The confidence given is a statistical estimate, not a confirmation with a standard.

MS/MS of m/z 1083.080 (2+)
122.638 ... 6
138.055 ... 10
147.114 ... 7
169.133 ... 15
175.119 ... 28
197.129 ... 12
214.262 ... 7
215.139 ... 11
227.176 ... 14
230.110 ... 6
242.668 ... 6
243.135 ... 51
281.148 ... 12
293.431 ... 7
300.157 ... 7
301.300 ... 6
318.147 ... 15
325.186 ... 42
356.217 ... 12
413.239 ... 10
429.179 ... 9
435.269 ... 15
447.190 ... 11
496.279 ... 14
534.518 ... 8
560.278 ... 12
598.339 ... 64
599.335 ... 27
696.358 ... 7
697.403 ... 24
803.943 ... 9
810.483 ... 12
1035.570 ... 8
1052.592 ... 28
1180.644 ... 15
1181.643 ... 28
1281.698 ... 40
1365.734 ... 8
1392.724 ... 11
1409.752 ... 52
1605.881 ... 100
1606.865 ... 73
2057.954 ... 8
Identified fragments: 175.12 [y1], 435.27 [y3], 598.34 [y4], 697.40 [y5], 810.48 [y6], 1052.59 [y8], 1180.64 [y9], 1281.70 [y10], 1409.75 [y11], 1605.88 [y13], 243.14 [b2], 356.22 [b3], 413.24 [b4], 560.28 [b5], 1035.57 [y8-NH3], 1392.72 [y11-NH3], 496.28 [b5-CH4SO], 215.14 [a2], 169.13 [PV-CO internal], 197.13 [PV internal], 300.16 [ELG internal], 318.15 [LGM(ox) internal], 325.19 [PVQ internal], 447.19 [ELGM(ox) internal]
Possible peptides:
  LELGM(ox)PVQTQNQLVYFIR (prob. 99%)
PTMs: oxidation on M5
Formula: C98H157N25O28S
Matched intensity: 70%
Cleavages seen: 13 of 17
Protein: Dynein axonemal heavy chain 2 (DNAH2, Q9P225)
Location: 126-143
Precursor neutral mass: 2164.145 Da
Order not shown by the fragments: L1-E2, P6-V7, N11-Q12, F16-I17

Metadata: The sample material stems from Homo sapiens. Conditions of this sample: material: ejaculated spermatozoa. Proteolysis was carried out with trypsin. How were the ions fragmented? By HCD.